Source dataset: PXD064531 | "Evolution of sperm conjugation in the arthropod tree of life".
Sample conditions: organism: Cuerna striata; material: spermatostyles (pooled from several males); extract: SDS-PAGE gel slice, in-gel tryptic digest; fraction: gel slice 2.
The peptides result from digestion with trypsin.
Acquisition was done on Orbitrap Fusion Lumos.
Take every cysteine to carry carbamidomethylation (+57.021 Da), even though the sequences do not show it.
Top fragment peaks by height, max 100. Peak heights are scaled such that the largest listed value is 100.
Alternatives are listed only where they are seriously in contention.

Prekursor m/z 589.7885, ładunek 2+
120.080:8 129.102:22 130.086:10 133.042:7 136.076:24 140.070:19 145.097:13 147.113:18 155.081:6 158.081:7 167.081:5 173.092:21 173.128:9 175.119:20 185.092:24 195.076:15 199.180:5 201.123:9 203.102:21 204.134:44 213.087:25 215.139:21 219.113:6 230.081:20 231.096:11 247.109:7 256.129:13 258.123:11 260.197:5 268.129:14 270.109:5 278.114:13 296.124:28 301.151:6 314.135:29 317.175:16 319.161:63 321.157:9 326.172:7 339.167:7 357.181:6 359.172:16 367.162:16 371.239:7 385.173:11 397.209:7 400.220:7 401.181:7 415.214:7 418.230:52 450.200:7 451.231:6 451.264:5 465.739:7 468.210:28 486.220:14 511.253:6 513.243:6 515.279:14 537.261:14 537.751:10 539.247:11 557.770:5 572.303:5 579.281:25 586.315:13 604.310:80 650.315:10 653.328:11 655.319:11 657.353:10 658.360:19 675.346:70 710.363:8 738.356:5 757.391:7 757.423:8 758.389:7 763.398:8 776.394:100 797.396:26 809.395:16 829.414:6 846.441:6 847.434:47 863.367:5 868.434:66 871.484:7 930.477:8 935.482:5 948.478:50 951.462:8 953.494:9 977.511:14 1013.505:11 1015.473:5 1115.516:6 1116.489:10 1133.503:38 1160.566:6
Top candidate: ETTATAWVDGK (99%)
Theoretical neutral mass: 1177.5615 Da
Bonds covered: 9 of 10
Protein: Malate dehydrogenase (g.14850, A0A1B6EZH5)
Position in protein: 73-83
Fragment annotation:
m/z 129.102: y1-H2O
m/z 130.086: y1-NH3
m/z 145.097: internal TA-CO
m/z 147.113: y1
m/z 155.081: internal TA-H2O
m/z 173.092: internal TA
m/z 203.102: a2
m/z 204.134: y2
m/z 213.087: b2-H2O
m/z 231.096: b2
m/z 258.123: internal AW
m/z 301.151: y3-H2O
m/z 314.135: b3-H2O
m/z 319.161: y3
m/z 359.172: internal TAW
m/z 385.173: b4-H2O
m/z 400.220: y4-H2O
m/z 401.181: internal WVD
m/z 415.214: y8-H2O²⁺
m/z 418.230: y4
m/z 465.739: y9-H2O²⁺
m/z 486.220: b5-H2O
m/z 604.310: y5
m/z 675.346: y6
m/z 758.389: y7-H2O
m/z 776.394: y7
m/z 829.414: y8-H2O
m/z 847.434: y8
m/z 948.478: y9